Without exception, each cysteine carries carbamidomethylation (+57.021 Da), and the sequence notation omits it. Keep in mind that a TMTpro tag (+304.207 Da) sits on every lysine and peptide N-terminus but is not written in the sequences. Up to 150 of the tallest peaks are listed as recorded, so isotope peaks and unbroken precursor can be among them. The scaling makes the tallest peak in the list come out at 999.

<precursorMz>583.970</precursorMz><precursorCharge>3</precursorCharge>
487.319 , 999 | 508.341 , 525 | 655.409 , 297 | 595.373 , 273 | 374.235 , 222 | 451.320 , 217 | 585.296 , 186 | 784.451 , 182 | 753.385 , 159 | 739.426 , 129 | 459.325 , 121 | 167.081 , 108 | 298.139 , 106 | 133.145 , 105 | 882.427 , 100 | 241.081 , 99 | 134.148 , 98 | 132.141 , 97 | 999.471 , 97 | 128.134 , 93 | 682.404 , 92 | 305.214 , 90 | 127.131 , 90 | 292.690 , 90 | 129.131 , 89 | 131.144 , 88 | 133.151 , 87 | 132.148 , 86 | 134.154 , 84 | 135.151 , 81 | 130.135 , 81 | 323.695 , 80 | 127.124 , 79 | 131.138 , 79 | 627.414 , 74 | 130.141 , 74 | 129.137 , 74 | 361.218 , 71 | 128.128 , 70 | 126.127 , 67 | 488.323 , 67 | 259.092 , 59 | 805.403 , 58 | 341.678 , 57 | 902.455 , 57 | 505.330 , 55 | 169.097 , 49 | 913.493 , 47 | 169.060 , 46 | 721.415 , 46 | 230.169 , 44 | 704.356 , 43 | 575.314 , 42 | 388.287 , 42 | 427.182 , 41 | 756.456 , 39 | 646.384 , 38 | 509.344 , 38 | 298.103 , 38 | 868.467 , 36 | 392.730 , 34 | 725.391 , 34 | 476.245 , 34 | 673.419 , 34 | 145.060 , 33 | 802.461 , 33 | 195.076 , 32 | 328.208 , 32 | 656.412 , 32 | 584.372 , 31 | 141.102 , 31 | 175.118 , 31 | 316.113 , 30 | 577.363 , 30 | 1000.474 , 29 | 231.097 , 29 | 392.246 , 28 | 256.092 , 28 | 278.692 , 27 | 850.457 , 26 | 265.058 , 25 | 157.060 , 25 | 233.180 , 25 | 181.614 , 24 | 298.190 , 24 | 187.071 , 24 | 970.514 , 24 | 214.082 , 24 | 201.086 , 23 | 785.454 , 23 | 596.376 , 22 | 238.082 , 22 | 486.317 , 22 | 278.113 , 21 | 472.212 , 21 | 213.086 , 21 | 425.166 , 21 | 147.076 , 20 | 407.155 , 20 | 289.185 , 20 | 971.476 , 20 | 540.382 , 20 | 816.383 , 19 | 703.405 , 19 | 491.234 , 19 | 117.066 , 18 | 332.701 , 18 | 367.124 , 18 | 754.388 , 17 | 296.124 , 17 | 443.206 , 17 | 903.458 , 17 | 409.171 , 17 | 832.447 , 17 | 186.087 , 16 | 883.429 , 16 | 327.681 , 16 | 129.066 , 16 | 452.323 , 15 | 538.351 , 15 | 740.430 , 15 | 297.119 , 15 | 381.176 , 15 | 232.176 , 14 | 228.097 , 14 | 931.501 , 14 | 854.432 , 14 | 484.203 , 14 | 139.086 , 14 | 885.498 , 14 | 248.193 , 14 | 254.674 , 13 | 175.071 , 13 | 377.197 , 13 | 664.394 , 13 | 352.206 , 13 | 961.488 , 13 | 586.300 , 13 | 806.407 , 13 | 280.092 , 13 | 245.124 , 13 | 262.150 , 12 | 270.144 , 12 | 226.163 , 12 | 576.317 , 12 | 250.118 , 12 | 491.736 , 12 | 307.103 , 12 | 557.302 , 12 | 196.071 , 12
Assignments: 117.066: internal-GS-CO; 126.127: reporter ion; 127.124: reporter ion; 127.131: reporter ion; 128.128: reporter ion; 128.134: reporter ion; 129.131: reporter ion; 129.137: reporter ion; 130.135: reporter ion; 130.141: reporter ion; 131.138: reporter ion; 131.144: reporter ion; 132.141: reporter ion; 132.148: reporter ion; 133.145: reporter ion; 133.151: reporter ion; 134.148: reporter ion; 134.154: reporter ion; 135.151: reporter ion; 141.102: internal-PA-CO; 145.060: internal-GS; 147.076: internal-SS-CO; 157.060: internal-SS-H2O; 169.060: internal-EG-H2O; 169.097: internal-PA; 175.071: internal-SS; 187.071: internal-EG; 201.086: internal-AE; 226.163: y(1)²⁺; 231.097: internal-EE-CO; 241.081: internal-EE-H2O; 254.674: y(2)²⁺; 259.092: internal-EE; 289.185: y(3)-H2O²⁺; 298.103: internal-EEG-H2O; 298.139: internal-PAE; 298.190: y(3)²⁺; 305.214: tag ion; 316.113: internal-EEG; 332.701: y(4)-H2O²⁺; 427.182: internal-PAEE; 451.320: y(1); 452.323: y(1) M+1; 472.212: b(1); 484.203: internal-PAEEG; 487.319: b(2)-H3PO4; 488.323: b(2)-H3PO4 M+1; 508.341: y(2); 509.344: y(2) M+1; 557.302: a(2); 577.363: y(3)-H2O; 595.373: y(3); 596.376: y(3) M+1; 655.409: b(4)-H3PO4; 656.412: b(4)-H3PO4 M+1; 664.394: y(4)-H2O; 682.404: y(4); 721.415: y(5)-H2O; 725.391: a(4); 739.426: y(5); 740.430: y(5) M+1; 753.385: b(4); 754.388: b(4) M+1; 784.451: b(5)-H3PO4; 785.454: b(5)-H3PO4 M+1; 850.457: y(6)-H2O; 854.432: a(5); 868.467: y(6); 882.427: b(5); 883.429: b(5) M+1; 913.493: b(6)-H3PO4; 970.514: b(7)-H3PO4
Suggested sequence: S(ph)LPAEEGSSGK (0.99)
PTMs: phosphorylation on S1 | Formula: C59[13C]14H123N14[15N]4O28P | Share of listed intensity explained: 69% | Protein match: G patch domain-containing protein 8 (GPATCH8, Q9UKJ3) | Taxon: Homo sapiens | Residues the ladder does not order: L2-A4

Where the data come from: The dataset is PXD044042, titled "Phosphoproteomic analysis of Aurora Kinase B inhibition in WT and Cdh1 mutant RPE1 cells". Derived from Homo sapiens. Recorded for this sample: strain: RPE1; material: cells; tmt mix: wild type and Cdh1 mutant, barasertib and untreated. The digest was prepared with trypsin. How were the spectra acquired? On Orbitrap Eclipse, using HCD.